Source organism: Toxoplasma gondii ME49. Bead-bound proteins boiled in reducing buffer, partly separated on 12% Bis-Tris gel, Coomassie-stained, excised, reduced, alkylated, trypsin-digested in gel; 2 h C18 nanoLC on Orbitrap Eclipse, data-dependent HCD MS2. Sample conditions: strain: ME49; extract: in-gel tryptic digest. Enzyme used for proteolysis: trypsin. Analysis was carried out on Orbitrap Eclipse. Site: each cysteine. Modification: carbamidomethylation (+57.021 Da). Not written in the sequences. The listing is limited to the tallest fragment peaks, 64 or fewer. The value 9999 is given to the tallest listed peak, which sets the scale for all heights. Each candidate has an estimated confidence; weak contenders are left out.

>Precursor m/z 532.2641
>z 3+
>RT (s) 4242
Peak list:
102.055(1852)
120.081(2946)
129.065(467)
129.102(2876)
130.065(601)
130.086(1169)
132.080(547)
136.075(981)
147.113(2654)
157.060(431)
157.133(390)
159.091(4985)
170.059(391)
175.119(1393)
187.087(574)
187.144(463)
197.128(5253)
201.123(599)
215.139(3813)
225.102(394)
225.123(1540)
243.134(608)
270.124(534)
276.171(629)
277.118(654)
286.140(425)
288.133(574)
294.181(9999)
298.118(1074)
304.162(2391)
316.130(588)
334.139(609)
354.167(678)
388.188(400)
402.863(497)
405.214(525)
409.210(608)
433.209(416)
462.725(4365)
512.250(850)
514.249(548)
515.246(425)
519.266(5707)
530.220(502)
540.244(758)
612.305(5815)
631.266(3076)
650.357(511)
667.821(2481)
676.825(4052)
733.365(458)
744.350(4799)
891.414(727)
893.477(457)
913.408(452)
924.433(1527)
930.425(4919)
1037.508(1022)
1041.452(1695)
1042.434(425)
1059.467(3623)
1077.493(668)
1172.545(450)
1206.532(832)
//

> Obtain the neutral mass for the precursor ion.
Subtract 1.00728 from the m/z and multiply the result by 3: 1593.770 Da.

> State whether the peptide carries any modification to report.
Negative.

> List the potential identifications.
ELEWITREEDFK
Assignment confidence: near certain
Lower-ranked matches: none found

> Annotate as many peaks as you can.
294.181	y2
612.305	y9++
519.266	y8++
159.091	imm W
462.725	y7++
676.825	y10++
215.139	a2
120.081	imm F
129.102	y1-H2O
147.113	y1
667.821	y10-H2O++
102.055	a1
225.123	b2-H2O
924.433	y7
130.086	y1-NH3
298.118	internal-EW-H2O
540.244	b4-H2O
354.167	b3-H2O
276.171	y2-H2O
243.134	b2
409.210	y3
316.130	internal-EW
288.133	internal-EW-CO
530.220	internal-REED
733.365	y11++